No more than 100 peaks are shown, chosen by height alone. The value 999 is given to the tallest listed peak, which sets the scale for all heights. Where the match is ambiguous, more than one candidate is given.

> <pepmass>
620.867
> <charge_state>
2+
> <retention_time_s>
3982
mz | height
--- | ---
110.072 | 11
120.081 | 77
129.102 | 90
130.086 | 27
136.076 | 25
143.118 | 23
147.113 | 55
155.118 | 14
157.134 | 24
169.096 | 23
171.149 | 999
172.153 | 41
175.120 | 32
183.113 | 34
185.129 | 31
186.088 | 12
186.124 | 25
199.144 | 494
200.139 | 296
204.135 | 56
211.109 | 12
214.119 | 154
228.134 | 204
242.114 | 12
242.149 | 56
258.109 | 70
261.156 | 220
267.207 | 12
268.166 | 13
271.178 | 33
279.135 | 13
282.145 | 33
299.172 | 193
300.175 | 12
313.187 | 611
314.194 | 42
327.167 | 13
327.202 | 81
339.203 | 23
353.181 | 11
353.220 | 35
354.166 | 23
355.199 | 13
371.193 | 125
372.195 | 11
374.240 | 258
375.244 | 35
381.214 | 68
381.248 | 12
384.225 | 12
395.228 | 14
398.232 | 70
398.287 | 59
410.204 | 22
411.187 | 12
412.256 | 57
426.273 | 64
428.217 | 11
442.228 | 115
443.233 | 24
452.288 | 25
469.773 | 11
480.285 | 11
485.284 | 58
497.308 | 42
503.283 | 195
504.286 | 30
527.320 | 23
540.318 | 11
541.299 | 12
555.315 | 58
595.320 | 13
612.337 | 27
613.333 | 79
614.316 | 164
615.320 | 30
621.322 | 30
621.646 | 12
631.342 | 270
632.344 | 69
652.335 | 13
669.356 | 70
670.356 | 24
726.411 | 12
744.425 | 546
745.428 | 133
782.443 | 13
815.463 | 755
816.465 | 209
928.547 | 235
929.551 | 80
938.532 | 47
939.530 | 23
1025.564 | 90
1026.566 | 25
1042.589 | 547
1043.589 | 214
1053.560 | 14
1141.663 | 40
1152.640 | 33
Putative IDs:
* VVNLAIQELGGK, 0.99
Intensity explained: 86%
Bonds covered: 11 of 11
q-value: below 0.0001
Source protein: Lactoylglutathione lyase (LOC101251054, A0A3Q7FS97)
Protein positions: 240-251
Interpreted peaks: y1-H2O at 129.102 | y1-NH3 at 130.086 | y1 at 147.113 | int LA-CO at 157.134 | a2 at 171.149 | a2 isotope at 172.153 | int LA at 185.129 | y2-H2O at 186.124 | b2 at 199.144 | int NL-CO at 200.139 | y2 at 204.135 | int VN at 214.119 | int NL at 228.134 | int IQ at 242.149 | int QE at 258.109 | y3 at 261.156 | int NLA at 299.172 | int NLA isotope at 300.175 | b3 at 313.187 | int VNL at 327.202 | int IQE-H2O at 353.181 | int IQE at 371.193 | int IQE isotope at 372.195 | y4 at 374.240 | y4 isotope at 375.244 | int NLAI at 412.256 | b4 at 426.273 | int QELG at 428.217 | int AIQE at 442.228 | int AIQE isotope at 443.233 | b5-NH3 at 480.285 | b5 at 497.308 | y5 at 503.283 | y5 isotope at 504.286 | y6-H2O at 613.333 | y6-NH3 at 614.316 | y6-NH3 isotope at 615.320 | y6 at 631.342 | y6 isotope at 632.344 | y7-H2O at 726.411 | y7 at 744.425 | y7 isotope at 745.428 | y8 at 815.463 | y8 isotope at 816.465 | y9 at 928.547 | y9 isotope at 929.551 | y10-NH3 at 1025.564 | y10-NH3 isotope at 1026.566 | y10 at 1042.589 | y10 isotope at 1043.589 | y11 at 1141.663

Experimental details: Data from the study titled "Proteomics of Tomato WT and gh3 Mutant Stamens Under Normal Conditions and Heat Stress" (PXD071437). This sample is of Solanum lycopersicum origin. Recorded for this sample: strain: Micro-Tom; material: stamens from 10 mm floral buds. The protease used was trypsin. The experiment used Q Exactive as its mass spectrometer.